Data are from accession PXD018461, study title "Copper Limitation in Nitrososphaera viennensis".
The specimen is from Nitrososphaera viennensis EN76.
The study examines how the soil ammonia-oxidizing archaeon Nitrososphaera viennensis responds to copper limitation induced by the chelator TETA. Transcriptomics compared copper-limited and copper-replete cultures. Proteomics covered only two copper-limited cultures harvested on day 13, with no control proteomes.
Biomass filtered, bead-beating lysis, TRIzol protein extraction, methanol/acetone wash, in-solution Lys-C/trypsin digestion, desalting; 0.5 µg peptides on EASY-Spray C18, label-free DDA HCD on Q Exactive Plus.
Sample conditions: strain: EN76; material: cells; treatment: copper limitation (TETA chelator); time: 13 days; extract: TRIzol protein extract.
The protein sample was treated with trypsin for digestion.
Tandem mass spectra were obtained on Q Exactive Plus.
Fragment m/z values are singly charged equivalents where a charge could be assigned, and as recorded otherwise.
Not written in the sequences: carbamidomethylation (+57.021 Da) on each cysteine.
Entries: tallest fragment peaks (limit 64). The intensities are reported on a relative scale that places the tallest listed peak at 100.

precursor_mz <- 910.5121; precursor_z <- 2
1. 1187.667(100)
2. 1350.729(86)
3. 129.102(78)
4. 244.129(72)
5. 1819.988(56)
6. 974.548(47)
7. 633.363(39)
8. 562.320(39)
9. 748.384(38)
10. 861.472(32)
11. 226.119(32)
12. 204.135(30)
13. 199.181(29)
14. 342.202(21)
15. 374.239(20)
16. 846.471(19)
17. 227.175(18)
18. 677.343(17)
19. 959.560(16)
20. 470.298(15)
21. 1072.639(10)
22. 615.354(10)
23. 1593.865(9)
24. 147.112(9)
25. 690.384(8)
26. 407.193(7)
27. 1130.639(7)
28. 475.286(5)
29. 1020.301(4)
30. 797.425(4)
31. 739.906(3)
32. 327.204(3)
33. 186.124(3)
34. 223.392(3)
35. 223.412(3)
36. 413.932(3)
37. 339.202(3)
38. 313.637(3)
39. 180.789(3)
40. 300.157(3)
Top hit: ILDKYGGVIIADSTGLGK [0.99]
Mods: none | Precursor mass error: +0.3 ppm | Explained intensity: 88% | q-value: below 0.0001 | Taxon: Nitrososphaera viennensis
Marked peaks: 129.102 y1-H2O; 147.112 y1; 186.124 y2-H2O; 199.181 a2; 204.135 y2; 227.175 b2; 244.129 int. DK; 300.157 int. IAD; 327.204 int. GGVI; 342.202 b3; 374.239 y4; 407.193 int. DKY; 470.298 b4; 475.286 y5; 562.320 y6; 615.354 b5-H2O; 633.363 b5; 677.343 y7; 690.384 b6; 739.906 y15^2+; 748.384 y8; 797.425 y16^2+; 846.471 b8; 861.472 y9; 959.560 b9; 974.548 y10; 1072.639 b10; 1130.639 y12; 1187.667 y13; 1350.729 y14; 1593.865 y16